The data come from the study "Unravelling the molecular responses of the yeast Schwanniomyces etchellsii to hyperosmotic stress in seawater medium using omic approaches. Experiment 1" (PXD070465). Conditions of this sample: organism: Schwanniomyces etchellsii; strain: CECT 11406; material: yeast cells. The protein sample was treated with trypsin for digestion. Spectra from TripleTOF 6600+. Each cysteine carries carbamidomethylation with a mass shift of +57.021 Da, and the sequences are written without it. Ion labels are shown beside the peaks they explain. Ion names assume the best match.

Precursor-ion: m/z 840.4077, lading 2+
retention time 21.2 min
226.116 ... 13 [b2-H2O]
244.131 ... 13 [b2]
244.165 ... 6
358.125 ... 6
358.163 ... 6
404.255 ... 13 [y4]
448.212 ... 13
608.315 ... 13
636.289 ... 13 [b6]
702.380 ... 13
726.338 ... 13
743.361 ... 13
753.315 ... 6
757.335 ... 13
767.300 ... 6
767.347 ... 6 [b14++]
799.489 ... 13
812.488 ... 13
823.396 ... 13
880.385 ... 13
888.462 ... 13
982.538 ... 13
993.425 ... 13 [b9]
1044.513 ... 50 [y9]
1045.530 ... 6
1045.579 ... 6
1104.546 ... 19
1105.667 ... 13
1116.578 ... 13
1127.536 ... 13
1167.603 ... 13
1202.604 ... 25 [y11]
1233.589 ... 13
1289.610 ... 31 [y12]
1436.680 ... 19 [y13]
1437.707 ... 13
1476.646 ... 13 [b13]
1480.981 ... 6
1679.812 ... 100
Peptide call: DKFSSAPMEPWTVGK, probability 0.99
Calculated monoisotopic mass: 1678.8025 Da | Bond coverage: 8 of 14 | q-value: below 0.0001 | Measured neutral mass: 1678.801 Da